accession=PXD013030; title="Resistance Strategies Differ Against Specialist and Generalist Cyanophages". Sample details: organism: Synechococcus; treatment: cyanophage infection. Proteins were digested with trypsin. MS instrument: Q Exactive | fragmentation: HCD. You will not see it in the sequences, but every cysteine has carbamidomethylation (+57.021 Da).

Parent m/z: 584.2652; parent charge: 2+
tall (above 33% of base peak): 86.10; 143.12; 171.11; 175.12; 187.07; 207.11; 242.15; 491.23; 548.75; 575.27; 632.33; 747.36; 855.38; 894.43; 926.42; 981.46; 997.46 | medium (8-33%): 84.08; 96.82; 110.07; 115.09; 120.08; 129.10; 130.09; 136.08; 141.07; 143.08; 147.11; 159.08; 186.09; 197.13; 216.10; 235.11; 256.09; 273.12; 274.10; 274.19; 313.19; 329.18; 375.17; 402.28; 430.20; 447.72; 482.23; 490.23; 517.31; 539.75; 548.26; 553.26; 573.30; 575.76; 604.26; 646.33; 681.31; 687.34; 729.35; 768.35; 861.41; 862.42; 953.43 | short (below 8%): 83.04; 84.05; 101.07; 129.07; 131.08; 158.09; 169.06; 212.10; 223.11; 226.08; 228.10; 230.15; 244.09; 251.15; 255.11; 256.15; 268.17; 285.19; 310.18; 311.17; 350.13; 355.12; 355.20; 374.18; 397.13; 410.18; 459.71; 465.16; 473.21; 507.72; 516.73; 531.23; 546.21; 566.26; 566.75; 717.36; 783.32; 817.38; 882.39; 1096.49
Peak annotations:
m/z 84.08: imm K-NH3
m/z 120.08: imm F
m/z 158.09: y(1)-NH3
m/z 159.08: a(2)
m/z 169.06: b(2)-H2O
m/z 175.12: y(1)
m/z 187.07: b(2)
m/z 256.09: b(3)-H2O
m/z 274.10: b(3)
m/z 274.19: y(2)
m/z 350.13: N(deam)SF internal
m/z 374.18: y(6)++
m/z 402.28: y(3)
m/z 447.72: y(7)++
m/z 465.16: N(deam)SFD internal
m/z 482.23: y(8)-H2O++
m/z 491.23: y(8)++
m/z 517.31: y(4)
m/z 539.75: y(9)-H2O++
m/z 548.75: y(9)++
m/z 575.27: p-H2O++
m/z 575.76: p-NH3++
m/z 632.33: y(5)
m/z 729.35: y(6)-H2O
m/z 747.36: y(6)
m/z 894.43: y(7)
m/z 981.46: y(8)
m/z 1096.49: y(9)
Peptide candidates:
1. AN(deam)SFDDDKVR [near certain, 99%]
Modifications: deamidation on N2
Calculated monoisotopic mass: 1166.5204 Da
Precursor mass error: -3.9 ppm
Matched intensity: 39%
Backbone bonds with an ion: 9 of 9
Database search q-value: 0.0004
Stretches of unproven order: none